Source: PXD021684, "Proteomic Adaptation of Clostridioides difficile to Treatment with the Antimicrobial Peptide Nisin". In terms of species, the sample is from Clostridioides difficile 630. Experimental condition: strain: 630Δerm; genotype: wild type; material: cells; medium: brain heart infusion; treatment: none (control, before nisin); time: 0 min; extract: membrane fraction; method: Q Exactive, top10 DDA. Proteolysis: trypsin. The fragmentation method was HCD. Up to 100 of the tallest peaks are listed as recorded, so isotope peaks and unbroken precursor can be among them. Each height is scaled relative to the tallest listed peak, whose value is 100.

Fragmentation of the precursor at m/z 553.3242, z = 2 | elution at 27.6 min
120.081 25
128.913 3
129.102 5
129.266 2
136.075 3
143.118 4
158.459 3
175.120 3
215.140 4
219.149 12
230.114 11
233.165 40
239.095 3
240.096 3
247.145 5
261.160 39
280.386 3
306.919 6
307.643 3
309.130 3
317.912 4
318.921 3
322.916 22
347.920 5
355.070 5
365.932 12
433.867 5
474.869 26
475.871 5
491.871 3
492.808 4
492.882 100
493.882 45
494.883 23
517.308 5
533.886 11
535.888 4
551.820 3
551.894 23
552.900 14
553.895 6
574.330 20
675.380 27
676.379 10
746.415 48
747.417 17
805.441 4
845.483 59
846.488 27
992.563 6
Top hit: IFVATGGTLAR (99%)
Mods: none
Elemental formula: C50H84N14O14
Theoretical neutral mass: 1104.6291 Da
Cleavages seen: 7 of 10
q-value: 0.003
Protein: DUF116 domain-containing protein (CD630_25830, Q182S3)
Precursor neutral mass: 1104.634 Da
Order not shown by the fragments: G7-A10
Fragment matches: 175.12: y1 | 517.31: y5 | 574.33: y6 | 675.38: y7 | 746.42: y8 | 845.48: y9 | 992.56: y10 | 261.16: b2 | 233.17: a2 | 215.14: int(TL) | 219.15: int(FV-CO) | 230.11: int(ATG) | 247.15: int(FV) | 120.08: imm(F) | 676.38: y7 iso1 | 747.42: y8 iso1 | 846.49: y9 iso1